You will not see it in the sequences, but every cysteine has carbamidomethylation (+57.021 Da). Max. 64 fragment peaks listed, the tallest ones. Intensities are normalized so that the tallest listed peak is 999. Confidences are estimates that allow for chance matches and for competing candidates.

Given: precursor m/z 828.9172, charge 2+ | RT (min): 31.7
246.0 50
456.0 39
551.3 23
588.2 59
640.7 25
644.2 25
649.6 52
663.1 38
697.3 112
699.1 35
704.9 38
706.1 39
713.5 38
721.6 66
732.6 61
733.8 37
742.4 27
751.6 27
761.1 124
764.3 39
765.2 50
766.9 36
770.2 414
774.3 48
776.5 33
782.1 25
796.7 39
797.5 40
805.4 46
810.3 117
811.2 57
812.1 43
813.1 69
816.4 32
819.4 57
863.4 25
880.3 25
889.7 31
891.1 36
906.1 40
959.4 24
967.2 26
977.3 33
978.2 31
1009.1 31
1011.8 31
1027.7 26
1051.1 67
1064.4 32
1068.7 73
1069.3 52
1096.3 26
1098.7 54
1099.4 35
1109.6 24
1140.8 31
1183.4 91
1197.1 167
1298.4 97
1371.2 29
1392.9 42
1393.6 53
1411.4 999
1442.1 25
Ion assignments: y2 = 246.0, b5-H2O = 456.0, y5 = 588.2, b13-H2O^2 = 697.3, b14-H2O^2 = 761.1, b14^2 = 770.2, y7 = 880.3, b9 = 906.1, b10-H2O = 1051.1, b10 = 1069.3, y9 = 1096.3, y10 = 1183.4, b11 = 1197.1, b12 = 1298.4, b13-H2O = 1393.6, b13 = 1411.4
Top candidate: TIAGMSSEEYKTIQV, probability 0.99
PTMs: none; Elemental formula: C71H117N17O26S; Theoretical neutral mass: 1655.8076 Da; Mass error: +7.4 ppm; Bonds covered: 9 of 14; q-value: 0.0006; Protein: GDP-mannose 4,6-dehydratase (gmd, A0A2T5IQ36); Residues the ladder does not order: T1-M5, S7-E8

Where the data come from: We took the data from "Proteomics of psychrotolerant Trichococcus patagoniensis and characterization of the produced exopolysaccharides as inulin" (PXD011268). This one is from Trichococcus patagoniensis. Recorded for this sample: strain: DSM 18806T; material: cells; treatment: growth at 0 °C; extract: French press lysate, in-gel tryptic digest; fraction: gel slice c. The proteins underwent trypsin digestion. Spectra were acquired by CID fragmentation; the instrument was LTQ Orbitrap. Fragment tolerance: 0.5 m/z.